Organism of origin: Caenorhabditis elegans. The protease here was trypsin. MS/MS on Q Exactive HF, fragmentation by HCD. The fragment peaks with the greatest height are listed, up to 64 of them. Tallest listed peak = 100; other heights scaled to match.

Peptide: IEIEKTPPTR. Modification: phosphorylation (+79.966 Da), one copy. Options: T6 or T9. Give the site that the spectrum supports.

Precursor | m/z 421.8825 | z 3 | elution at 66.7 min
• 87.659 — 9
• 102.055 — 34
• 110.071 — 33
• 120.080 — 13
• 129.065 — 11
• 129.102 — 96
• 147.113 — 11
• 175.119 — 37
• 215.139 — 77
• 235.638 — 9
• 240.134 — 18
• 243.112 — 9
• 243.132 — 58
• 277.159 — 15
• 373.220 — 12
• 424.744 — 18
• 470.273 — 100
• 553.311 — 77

Localization to T6 is in line with y4^2 at 235.638, y3 at 373.220 and y4 at 470.273; localization to T9 is not. Modified at T6: IEIEKT(+79.97)PPTR.

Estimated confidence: secure, 99%
Matched peaks: 102.06 E immonium, 175.12 y1, 215.14 a2, 235.64 y4^2, 243.13 b2, 277.16 y5-H3PO4^2, 373.22 y3, 470.27 y4, 553.31 y5-H3PO4